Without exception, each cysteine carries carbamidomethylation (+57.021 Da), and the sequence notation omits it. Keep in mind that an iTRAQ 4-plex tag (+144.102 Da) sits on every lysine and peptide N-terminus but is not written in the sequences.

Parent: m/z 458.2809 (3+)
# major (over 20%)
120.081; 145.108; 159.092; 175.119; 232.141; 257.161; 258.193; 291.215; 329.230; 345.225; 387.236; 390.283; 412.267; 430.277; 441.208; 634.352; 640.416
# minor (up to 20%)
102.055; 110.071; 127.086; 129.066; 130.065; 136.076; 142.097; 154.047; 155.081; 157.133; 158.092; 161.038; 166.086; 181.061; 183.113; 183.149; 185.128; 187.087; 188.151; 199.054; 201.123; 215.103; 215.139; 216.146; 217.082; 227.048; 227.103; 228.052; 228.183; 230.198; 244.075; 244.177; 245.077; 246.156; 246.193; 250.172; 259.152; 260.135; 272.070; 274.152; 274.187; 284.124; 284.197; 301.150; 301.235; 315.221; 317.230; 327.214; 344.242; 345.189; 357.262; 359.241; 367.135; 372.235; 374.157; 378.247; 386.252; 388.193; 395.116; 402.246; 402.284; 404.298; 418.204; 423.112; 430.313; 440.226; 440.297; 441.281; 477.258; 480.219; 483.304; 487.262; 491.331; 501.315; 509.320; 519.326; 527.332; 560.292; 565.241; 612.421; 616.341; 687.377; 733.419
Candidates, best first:
1. ALTPLVDEVK (confident, 99%)
Modifications: only the fixed ones
Bond coverage: 9 of 9
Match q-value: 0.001
Source protein: Testis-specific serine kinase substrate (Tsks, O54887)
Neutral mass: 1371.821 Da
Fragment ions:
  291.215 y1
  390.283 y2
  519.326 y3
  634.352 y4
  733.419 y5
  216.146 b1
  329.230 b2
  430.277 b3
  527.332 b4
  640.416 b5
  274.187 y1-NH3
  501.315 y3-H2O
  616.341 y4-H2O
  412.267 b3-H2O
  509.320 b4-H2O
  188.151 a1
  301.235 a2
  402.284 a3
  612.421 a5
  102.055 imm E
  145.108 tag ion

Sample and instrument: Organism of origin: Mus musculus. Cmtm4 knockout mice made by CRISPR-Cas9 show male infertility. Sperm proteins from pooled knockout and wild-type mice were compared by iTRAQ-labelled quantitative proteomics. Sample conditions: material: sperm; itraq mix: Cmtm4 knockout and wild type. Proteolysis was carried out with trypsin. Tandem mass spectra were obtained on Q Exactive.